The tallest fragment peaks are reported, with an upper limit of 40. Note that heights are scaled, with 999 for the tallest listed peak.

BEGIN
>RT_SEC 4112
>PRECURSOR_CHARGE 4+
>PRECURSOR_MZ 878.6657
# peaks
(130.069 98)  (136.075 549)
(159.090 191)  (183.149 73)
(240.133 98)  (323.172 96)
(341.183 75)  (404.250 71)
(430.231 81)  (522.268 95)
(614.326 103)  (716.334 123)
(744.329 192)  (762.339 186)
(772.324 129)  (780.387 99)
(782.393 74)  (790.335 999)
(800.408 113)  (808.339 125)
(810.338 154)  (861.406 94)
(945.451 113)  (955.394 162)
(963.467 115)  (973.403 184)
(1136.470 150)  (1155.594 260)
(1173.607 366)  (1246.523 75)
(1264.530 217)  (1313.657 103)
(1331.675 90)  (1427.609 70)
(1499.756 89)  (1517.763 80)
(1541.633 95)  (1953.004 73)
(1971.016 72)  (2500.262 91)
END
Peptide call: EEDWHLYYQYNPAATIWGTPLYWGH[+15.9949]AVSK
Match probability: 35%
Neutral mass: 3510.634 Da
Fragment ions: imm Y 136.08, imm W 159.09, internal-PAA 240.13, internal-PAAT 341.18, y4 404.25, y6 614.33, y7-H2O 782.39, y7 800.41, b6 810.34, y8-H2O 945.45, b7-H2O 955.39, y8 963.47, b7 973.40, b8 1136.47, y10-H2O 1155.59, y10 1173.61, b9-H2O 1246.52, b9 1264.53, y12-H2O 1313.66, y12 1331.68, y13-H2O 1499.76, y13 1517.76, b11 1541.63, y18-H2O 1953.00, y18 1971.02

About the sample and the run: Digested with trypsin.